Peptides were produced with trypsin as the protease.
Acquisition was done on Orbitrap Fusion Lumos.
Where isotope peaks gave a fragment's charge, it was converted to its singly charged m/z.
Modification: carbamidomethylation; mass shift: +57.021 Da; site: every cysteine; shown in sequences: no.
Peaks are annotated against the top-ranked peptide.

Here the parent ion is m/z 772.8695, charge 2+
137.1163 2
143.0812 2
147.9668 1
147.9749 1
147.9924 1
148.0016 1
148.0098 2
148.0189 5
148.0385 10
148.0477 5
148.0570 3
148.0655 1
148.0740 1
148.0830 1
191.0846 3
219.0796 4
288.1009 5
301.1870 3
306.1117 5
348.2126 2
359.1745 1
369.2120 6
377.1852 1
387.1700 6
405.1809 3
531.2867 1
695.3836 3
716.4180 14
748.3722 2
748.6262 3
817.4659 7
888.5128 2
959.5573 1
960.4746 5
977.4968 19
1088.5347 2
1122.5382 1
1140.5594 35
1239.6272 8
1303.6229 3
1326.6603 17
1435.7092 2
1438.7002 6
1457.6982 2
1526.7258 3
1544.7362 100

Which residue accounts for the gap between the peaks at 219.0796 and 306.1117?
A residue mass of 87.0320, that of serine (S), matches the observed gap of 87.0321.

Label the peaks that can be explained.
369.21 y3 | 716.42 y6 | 817.47 y7 | 977.50 y8 | 1140.56 y9 | 1239.63 y10 | 1326.66 y11 | 1457.70 y12 | 219.08 b2 | 306.11 b3 | 405.18 b4 | 960.47 y8-NH3 | 288.10 b3-H2O | 387.17 b4-H2O | 191.08 a2 | 377.19 a4 | 1544.74 parent | 348.21 internal-PNK[Label:13C(6)15N(2)]

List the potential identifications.
SMSVYCTPNK[Label:13C(6)15N(2)]PSR[Label:13C(6)15N(4)] (0.99)

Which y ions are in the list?
y3, y6, y7, y8, y9, y10, y11 and y12.